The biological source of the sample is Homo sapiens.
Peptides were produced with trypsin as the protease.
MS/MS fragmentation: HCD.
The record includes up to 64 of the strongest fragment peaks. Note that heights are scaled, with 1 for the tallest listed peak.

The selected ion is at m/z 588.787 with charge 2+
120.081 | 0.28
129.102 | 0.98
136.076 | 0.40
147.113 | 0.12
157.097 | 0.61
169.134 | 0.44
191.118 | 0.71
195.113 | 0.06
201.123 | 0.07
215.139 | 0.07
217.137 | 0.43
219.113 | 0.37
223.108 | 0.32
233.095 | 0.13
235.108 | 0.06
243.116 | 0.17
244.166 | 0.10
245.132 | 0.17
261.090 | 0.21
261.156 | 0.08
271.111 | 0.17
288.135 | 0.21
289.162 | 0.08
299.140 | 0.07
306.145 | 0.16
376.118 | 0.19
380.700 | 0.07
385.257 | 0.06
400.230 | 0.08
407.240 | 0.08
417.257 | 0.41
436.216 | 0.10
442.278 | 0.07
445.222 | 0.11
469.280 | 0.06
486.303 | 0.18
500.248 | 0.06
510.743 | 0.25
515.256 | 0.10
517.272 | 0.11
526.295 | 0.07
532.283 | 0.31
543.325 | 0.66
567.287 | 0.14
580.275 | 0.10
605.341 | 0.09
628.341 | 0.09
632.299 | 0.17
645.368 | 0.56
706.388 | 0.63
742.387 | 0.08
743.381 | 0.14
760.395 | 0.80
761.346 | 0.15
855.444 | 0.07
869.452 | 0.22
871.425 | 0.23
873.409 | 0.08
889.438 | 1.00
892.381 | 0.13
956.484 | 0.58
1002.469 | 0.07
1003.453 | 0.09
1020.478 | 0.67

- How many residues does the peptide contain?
  Peptide length = 9 residues.

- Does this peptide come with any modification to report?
  Modified: yes (carbamylation on the N-terminus).

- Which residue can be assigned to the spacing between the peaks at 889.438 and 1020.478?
  The observed gap, 131.040, agrees with the residue mass of methionine (M), 131.040.

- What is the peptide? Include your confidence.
  [+43.0058]-LMEDLDRNK
Reliability: 99%
Lower-ranked matches: n/a

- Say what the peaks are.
  129.102: a1
147.113: y1
157.097: b1
233.095: internal ME-CO
261.090: internal ME
261.156: y2
288.135: b2
376.118: internal MED
380.700: y6^2
400.230: y3-NH3
417.257: y3
436.216: y7-H2O^2
445.222: y7^2
500.248: internal DLDR
510.743: y8^2
515.256: y4-NH3
532.283: y4
580.275: precursor-NH3^2
628.341: y5-NH3
645.368: y5
742.387: y6-H2O
760.395: y6
871.425: y7-H2O
889.438: y7
1002.469: y8-H2O
1003.453: y8-NH3
1020.478: y8